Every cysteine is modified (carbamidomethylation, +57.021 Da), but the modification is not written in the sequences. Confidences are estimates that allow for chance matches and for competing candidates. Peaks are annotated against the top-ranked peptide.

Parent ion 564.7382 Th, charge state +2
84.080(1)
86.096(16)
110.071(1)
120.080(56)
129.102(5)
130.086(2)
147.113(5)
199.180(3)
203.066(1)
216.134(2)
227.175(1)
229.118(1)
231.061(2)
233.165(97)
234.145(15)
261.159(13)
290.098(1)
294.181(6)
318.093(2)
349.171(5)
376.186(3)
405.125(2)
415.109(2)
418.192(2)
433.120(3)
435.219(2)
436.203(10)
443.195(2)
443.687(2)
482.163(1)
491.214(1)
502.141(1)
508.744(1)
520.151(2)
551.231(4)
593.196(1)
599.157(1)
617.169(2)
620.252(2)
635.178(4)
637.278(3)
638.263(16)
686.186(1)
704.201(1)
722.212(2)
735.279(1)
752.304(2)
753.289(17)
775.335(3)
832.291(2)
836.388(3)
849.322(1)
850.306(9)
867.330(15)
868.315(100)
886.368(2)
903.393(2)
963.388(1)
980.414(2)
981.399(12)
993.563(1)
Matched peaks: 147.113 y1, 234.145 y2, 349.171 y3, 436.203 y4, 551.231 y5, 638.263 y6, 753.289 y7, 868.315 y8, 981.399 y9, 261.159 b2, 376.186 b3, 491.214 b4, 129.102 y1-H2O, 130.086 y1-NH3, 216.134 y2-H2O, 418.192 y4-H2O, 620.252 y6-H2O, 735.279 y7-H2O, 850.306 y8-H2O, 963.388 y9-H2O, 233.165 a2, 203.066 internal-DS, 229.118 internal-ID, 231.061 internal-DD, 290.098 internal-SDS, 318.093 internal-DDS, 405.125 internal-DSDS, 433.120 internal-DDSD, 84.080 imm(K-NH3), 86.096 imm(L/I), 120.080 imm(F)
Candidate: FIDDSDSN(deam)SK
Est. probability: 99%
Modified residues: deamidation on N8; Formula: C46H69N11O22; Calculated mass: 1127.4619 Da; Explained intensity: 85%; Bond coverage: 9 of 9; Source protein: Outer membrane protein beta-barrel domain-containing protein (CTM62_11425, A0A2D3L9X3); Residues: 179-188; Residues the ladder does not order: none

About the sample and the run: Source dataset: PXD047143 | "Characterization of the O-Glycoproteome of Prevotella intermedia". Biological source: Prevotella intermedia ATCC 25611 = DSM 20706. Sample conditions: strain: ATCC 25611. Digest: trypsin. Acquisition instrument: Orbitrap Fusion Lumos.